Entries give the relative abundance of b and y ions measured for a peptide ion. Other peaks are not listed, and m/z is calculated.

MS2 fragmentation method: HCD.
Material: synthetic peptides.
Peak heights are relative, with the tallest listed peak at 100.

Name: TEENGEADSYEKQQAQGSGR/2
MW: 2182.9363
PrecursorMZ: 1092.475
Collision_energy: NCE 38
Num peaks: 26
175.119 16 y(1)
231.098 70 b(2)
232.140 20 y(2)
319.172 16 y(3)
360.140 20 b(3)
376.194 81 y(4)
474.183 6 b(4)
504.252 48 y(5)
531.205 12 b(5)
544.776 4 y(10)²⁺
575.290 80 y(6)
660.247 4 b(6)
669.823 13 y(12)²⁺
703.348 94 y(7)
762.856 15 y(14)²⁺
827.377 4 y(15)²⁺
831.407 94 y(8)
855.888 22 y(16)²⁺
912.909 12 y(17)²⁺
959.502 100 y(9)
977.430 18 y(18)²⁺
1088.544 62 y(10)
1251.608 36 y(11)
1338.640 64 y(12)
1453.667 29 y(13)
1524.704 24 y(14)

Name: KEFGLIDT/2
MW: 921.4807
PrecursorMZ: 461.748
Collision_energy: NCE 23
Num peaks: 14
120.066 54 y(1)
235.092 84 y(2)
258.145 4 b(2)
344.705 3 b(6)²⁺
348.177 10 y(3)
402.219 5 b(7)²⁺
405.213 8 b(3)
461.261 3 y(4)
462.235 7 b(4)
518.282 2 y(5)
575.319 63 b(5)
665.350 3 y(6)
688.403 100 b(6)
803.430 68 b(7)

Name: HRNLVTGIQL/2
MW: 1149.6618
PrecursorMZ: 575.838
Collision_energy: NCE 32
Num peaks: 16
132.102 18 y(1)
260.160 20 y(2)
294.167 6 b(2)
310.685 8 b(5)²⁺
361.209 10 b(6)²⁺
389.720 88 b(7)²⁺
408.210 3 b(3)
446.262 24 b(8)²⁺
510.291 23 b(9)²⁺
521.294 13 b(4)
620.363 32 b(5)
721.410 12 b(6)
778.432 100 b(7)
891.516 85 b(8)
1013.610 2 y(9)
1019.574 8 b(9)

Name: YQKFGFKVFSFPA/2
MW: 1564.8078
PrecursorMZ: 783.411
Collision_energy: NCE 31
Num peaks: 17
187.108 100 y(2)
292.129 22 b(2)
334.176 9 y(3)
420.224 3 b(3)
567.293 11 b(4)
624.314 4 b(5)
637.850 6 y(11)²⁺
771.382 6 b(6)
795.440 4 y(7)
899.477 3 b(7)
998.546 5 b(8)
999.530 6 y(9)
1145.614 5 b(9)
1146.598 7 y(10)
1232.646 3 b(10)
1274.693 5 y(11)
1379.715 17 b(11)

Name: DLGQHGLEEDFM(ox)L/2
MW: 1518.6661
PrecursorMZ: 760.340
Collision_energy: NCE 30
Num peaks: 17
132.102 12 y(1)
229.118 16 b(2)
279.137 68 y(2)
414.198 3 b(4)
426.206 13 y(3)
490.228 4 b(9)²⁺
541.233 2 y(4)
547.741 32 b(10)²⁺
551.257 17 b(5)
608.279 15 b(6)
621.275 15 b(11)²⁺
721.363 26 b(7)
850.405 29 b(8)
979.448 22 b(9)
1094.475 100 b(10)
1241.543 57 b(11)
1388.579 5 b(12)

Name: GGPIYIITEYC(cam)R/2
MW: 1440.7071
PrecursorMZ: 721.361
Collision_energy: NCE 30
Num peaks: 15
175.119 5 y(1)
212.103 39 b(3)
325.187 23 b(4)
335.150 4 y(2)
488.250 29 b(5)
498.213 14 y(3)
601.334 19 b(6)
627.255 16 y(4)
664.339 4 y(10)²⁺
714.419 4 b(7)
728.303 53 y(5)
841.387 92 y(6)
954.471 92 y(7)
1117.535 100 y(8)
1230.619 7 y(9)

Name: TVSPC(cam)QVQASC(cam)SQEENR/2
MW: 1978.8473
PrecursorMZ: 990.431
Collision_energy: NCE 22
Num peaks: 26
175.119 1 y(1)
201.123 1 b(2)
288.155 2 b(3)
289.162 3 y(2)
418.204 3 y(3)
545.239 1 b(5)
547.247 3 y(4)
673.297 2 b(6)
675.306 2 y(5)
762.338 4 y(6)
772.366 8 b(7)
846.857 100 y(14)²⁺
890.373 86 y(15)²⁺
900.424 5 b(8)
922.368 6 y(7)
971.461 5 b(9)
1009.400 11 y(8)
1058.494 2 b(10)
1080.438 10 y(9)
1208.496 14 y(10)
1218.524 1 b(11)
1307.564 5 y(11)
1435.623 2 y(12)
1562.657 1 b(14)
1692.706 2 y(14)
1779.739 1 y(15)

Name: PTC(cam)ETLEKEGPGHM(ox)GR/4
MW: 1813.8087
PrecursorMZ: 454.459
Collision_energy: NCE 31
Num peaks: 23
175.119 24 y(1)
199.108 34 b(2)
232.140 44 y(2)
258.621 22 y(4)²⁺
335.658 31 y(6)²⁺
359.138 10 b(3)
364.169 44 y(7)²⁺
379.176 49 y(3)
428.690 19 y(8)²⁺
443.219 10 y(12)³⁺
488.181 25 b(4)
492.738 41 y(9)²⁺
539.577 44 y(14)³⁺
557.259 52 y(10)²⁺
573.256 46 y(5)
589.229 48 b(5)
613.801 42 y(11)²⁺
664.325 100 y(12)²⁺
670.309 32 y(6)
702.313 20 b(6)
727.330 47 y(7)
728.846 59 y(13)²⁺
856.373 39 y(8)

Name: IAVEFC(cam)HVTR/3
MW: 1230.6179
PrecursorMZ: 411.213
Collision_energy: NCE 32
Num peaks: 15
175.119 34 y(1)
185.128 41 b(2)
256.651 26 y(4)²⁺
276.167 41 y(2)
336.666 32 y(5)²⁺
375.235 48 y(3)
410.200 37 y(6)²⁺
474.721 26 y(7)²⁺
512.294 83 y(4)
524.256 19 y(8)²⁺
559.774 8 y(9)²⁺
672.325 86 y(5)
819.393 100 y(6)
948.436 92 y(7)
1047.504 2 y(8)

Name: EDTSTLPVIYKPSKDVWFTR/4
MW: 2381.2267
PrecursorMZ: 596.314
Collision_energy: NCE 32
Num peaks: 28
175.119 4 y(1)
245.077 12 b(2)
276.167 3 y(2)
423.235 11 y(3)
476.256 4 y(7)²⁺
513.949 3 y(12)³⁺
546.972 3 y(13)³⁺
568.298 34 y(9)²⁺
579.323 100 y(14)³⁺
609.314 20 y(4)
617.017 16 y(15)³⁺
632.346 15 y(10)²⁺
708.383 12 y(5)
713.878 20 y(11)²⁺
770.420 50 y(12)²⁺
780.419 5 b(14)²⁺
819.954 25 y(13)²⁺
823.410 11 y(6)
837.933 2 b(15)²⁺
843.409 2 b(8)
868.480 77 y(14)²⁺
925.022 4 y(15)²⁺
951.505 2 y(7)
975.546 2 y(16)²⁺
1038.537 2 y(8)
1135.589 38 y(9)
1263.684 3 y(10)
1426.748 4 y(11)